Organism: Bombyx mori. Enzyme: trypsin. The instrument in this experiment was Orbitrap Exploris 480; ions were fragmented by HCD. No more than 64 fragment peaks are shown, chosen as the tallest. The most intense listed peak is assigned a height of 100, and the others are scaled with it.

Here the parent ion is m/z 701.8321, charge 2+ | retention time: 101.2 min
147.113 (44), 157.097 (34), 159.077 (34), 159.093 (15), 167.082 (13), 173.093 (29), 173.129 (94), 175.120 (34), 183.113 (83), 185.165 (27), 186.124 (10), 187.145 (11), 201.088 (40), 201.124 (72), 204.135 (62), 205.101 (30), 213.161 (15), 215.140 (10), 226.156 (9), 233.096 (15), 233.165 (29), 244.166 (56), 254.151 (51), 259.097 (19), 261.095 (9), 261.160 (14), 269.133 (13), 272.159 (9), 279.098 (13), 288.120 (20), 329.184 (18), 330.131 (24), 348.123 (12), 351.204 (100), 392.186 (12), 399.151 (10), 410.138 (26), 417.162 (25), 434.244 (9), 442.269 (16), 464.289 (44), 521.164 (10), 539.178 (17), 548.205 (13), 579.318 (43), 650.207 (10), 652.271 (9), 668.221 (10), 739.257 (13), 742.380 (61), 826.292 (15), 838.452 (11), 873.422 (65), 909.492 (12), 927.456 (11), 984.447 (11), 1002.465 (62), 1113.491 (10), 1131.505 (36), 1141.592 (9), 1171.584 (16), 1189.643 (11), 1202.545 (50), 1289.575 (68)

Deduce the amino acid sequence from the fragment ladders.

Charge 2+ and m/z 701.8321 put the neutral mass of the precursor at 1401.650 Da.

y-ion ladder, read starting at the C-terminus, from H2O plus a proton (19.018):
y1 147.113: +128.095 = K
y2 204.135: +57.022 = G
y3 351.204: +147.069 = F
y4 464.289: +113.085 = L/I
y5 579.318: +115.029 = D
y6 742.380: +163.062 = Y
y7 873.422: +131.042 = M
y8 1002.465: +129.043 = E
y9 1131.505: +129.040 = E
y10 1202.545: +71.040 = A
y11 1289.575: +87.030 = S
Remainder from the last y ion to MH+: 113.08 = L/I

b series read N-terminus first; origin at a proton (1.007):
b2 201.124: +200.117 = perhaps L/I + S, or T + V (order unknown)
b3 272.159: +71.035 = A

Assigned peptide ISAEEMYDIFGK, theoretical mass 1401.649 Da. Note that the steps do not separate L from I.

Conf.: 0.99
Peak annotations:
147.113 → y1
204.135 → y2
351.204 → y3
464.289 → y4
579.318 → y5
742.380 → y6
873.422 → y7
1002.465 → y8
1131.505 → y9
1202.545 → y10
1289.575 → y11
201.124 → b2
272.159 → b3
186.124 → y2-H2O
984.447 → y8-H2O
1113.491 → y9-H2O
183.113 → b2-H2O
254.151 → b3-H2O
173.129 → a2
244.166 → a3
159.077 → int. SA
173.093 → int. AE-CO
201.088 → int. AE
233.165 → int. IF-CO
261.160 → int. IF
279.098 → int. YD
288.120 → int. SAE
330.131 → int. AEE
392.186 → int. YDI
410.138 → int. MYD
417.162 → int. SAEE